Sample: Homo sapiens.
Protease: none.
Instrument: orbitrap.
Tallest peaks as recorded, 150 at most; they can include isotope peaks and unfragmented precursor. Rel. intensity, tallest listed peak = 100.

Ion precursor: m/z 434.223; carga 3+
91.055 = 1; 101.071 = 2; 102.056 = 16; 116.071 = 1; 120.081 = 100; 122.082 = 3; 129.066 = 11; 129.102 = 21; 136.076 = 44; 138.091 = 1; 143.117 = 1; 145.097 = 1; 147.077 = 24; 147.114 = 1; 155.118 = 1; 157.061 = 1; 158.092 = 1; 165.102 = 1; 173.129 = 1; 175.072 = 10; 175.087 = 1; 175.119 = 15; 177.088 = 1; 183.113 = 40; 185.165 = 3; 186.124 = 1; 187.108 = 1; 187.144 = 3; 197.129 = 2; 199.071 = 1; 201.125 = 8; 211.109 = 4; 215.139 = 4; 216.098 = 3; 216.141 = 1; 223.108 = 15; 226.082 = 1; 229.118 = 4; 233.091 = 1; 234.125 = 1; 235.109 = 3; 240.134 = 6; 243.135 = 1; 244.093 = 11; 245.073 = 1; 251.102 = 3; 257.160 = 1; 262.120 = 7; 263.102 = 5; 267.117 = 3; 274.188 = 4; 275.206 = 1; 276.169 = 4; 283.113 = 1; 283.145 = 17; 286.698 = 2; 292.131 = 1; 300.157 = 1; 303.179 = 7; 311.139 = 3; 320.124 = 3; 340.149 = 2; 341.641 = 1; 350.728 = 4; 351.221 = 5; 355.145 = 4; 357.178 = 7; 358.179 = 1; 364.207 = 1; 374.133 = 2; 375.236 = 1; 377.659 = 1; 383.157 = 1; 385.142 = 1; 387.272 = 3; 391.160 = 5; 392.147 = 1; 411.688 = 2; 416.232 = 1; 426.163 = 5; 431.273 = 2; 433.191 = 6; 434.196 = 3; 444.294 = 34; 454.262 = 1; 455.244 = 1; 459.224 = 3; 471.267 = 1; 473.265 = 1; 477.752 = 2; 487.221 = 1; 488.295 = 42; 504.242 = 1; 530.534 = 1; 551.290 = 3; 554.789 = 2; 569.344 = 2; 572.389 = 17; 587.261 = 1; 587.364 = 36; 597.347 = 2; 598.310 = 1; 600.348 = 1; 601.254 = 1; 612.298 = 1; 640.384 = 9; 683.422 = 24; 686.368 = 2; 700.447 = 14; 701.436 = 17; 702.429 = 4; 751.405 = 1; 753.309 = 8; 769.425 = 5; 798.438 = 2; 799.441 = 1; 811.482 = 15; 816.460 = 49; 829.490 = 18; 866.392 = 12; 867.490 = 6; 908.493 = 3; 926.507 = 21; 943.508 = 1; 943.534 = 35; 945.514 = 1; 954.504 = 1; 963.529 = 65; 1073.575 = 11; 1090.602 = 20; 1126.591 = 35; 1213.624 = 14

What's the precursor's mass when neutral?
By the relation M = (m/z − 1.00728) × 3, M is 1299.647 Da.

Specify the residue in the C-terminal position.
It is arginine (R).

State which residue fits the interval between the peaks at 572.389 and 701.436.
The separation is 129.047, consistent with glutamate (E) at residue mass 129.043.

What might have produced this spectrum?
SSYFDEKGLVR (99%)

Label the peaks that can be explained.
175.12 = y1, 274.19 = y2, 387.27 = y3, 444.29 = y4, 572.39 = y5, 286.70 = y5++, 701.44 = y6, 351.22 = y6++, 816.46 = y7, 963.53 = y8, 1126.59 = y9, 1213.62 = y10, 175.07 = b2, 158.09 = y1-NH3, 257.16 = y2-NH3, 683.42 = y6-H2O, 945.51 = y8-H2O, 473.27 = y8-H2O++, 554.79 = y9-H2O++, 598.31 = y10-H2O++, 157.06 = b2-H2O, 320.12 = b3-H2O, 147.08 = a2, 186.12 = KG internal, 223.11 = SY-CO internal, 233.09 = SY-H2O internal, 235.11 = FD-CO internal, 251.10 = SY internal, 263.10 = FD internal, 283.15 = YF-CO internal, 311.14 = YF internal, 374.13 = FDE-H2O internal, 392.15 = FDE internal, 102.06 = imm E, 120.08 = imm F, 136.08 = imm Y

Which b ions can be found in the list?
b2.